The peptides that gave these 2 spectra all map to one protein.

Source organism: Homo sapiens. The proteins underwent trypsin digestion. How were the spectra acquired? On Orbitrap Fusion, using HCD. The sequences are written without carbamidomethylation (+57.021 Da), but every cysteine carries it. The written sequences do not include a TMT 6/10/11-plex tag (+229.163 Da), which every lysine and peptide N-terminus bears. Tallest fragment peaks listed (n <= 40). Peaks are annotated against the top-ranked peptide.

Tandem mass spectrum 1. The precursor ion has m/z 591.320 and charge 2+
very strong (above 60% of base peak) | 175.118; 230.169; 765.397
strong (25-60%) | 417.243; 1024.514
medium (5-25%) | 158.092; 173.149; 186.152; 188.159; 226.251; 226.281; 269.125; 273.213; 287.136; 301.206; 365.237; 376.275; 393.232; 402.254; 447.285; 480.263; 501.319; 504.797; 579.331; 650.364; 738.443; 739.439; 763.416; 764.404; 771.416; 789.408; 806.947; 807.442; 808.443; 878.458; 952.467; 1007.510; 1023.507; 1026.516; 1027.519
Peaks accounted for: 175.118 y1, 417.243 y3, 789.408 y7, 393.232 b1, 480.263 b2, 579.331 b3, 650.364 b4, 765.397 b5, 1007.510 b7, 158.092 y1-NH3, 287.136 y2-NH3, 365.237 a1, 230.169 tag ion
Matches:
1) YSVADIER | 0.99

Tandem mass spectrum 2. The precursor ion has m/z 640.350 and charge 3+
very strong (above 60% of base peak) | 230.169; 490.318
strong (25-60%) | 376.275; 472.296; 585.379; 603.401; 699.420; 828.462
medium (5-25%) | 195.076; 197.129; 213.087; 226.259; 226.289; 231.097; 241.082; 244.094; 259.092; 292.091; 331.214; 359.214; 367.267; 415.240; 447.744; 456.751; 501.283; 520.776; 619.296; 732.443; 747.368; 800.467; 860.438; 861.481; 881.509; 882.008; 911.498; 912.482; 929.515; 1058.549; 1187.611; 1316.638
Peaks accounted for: 376.275 y1, 490.318 y2, 603.401 y3, 732.443 y4, 861.481 y5, 359.214 b1, 472.296 b2, 585.379 b3, 699.420 b4, 828.462 b5, 929.515 b6, 1058.549 b7, 1187.611 b8, 1316.638 b9, 911.498 b6-H2O, 912.482 b6-NH3, 331.214 a1, 800.467 a5, 213.087 ET-H2O internal, 231.097 ET internal, 241.082 EE-H2O internal, 244.094 NE internal, 259.092 EE internal, 230.169 tag ion
Matches:
1) ELLNETEEEINK | 0.99

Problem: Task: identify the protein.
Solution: Kinetochore protein NDC80 homolog (NDC80, O14777).

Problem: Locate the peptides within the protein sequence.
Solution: YSVADIER (361-368), ELLNETEEEINK (463-474).

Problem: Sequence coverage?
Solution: Out of 642 residues, 20; that is 3%.